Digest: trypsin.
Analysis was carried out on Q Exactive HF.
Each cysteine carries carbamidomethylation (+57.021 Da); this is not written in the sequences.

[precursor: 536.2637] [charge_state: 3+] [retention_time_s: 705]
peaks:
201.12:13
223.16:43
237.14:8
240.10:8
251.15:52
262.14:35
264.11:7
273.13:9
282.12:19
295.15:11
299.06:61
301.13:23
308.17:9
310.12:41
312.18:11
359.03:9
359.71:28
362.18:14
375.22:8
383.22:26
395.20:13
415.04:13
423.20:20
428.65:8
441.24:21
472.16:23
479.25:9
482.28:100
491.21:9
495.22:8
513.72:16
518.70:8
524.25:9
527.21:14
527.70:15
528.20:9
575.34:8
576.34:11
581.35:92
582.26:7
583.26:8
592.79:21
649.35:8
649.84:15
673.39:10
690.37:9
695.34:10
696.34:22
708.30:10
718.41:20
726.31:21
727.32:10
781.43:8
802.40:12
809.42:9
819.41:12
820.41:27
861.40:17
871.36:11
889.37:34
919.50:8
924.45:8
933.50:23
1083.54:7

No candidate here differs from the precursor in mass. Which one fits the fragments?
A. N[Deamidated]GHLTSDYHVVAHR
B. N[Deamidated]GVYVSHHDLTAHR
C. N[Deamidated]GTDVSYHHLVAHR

A fits best. Totals of matched b and y ions: 15 for A, 2 for B and 3 for C.

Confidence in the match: very high, 98%
Assigned peaks: 223.16 is int HL-CO | 237.14 is int HV | 251.15 is int HL | 273.13 is int YH-CO | 282.12 is a3 | 295.15 is y2-NH3 | 301.13 is int YH | 308.17 is int GHL | 310.12 is b3 | 312.18 is y2 | 359.71 is y6++ | 383.22 is y3 | 395.20 is a4 | 423.20 is b4 | 441.24 is y7++ | 482.28 is y4 | 513.72 is b9++ | 524.25 is b5 | 581.35 is y5 | 592.79 is y10++ | 708.30 is b7-H2O | 718.41 is y6 | 726.31 is b7 | 871.36 is b8-H2O | 889.37 is b8 | 1083.54 is y9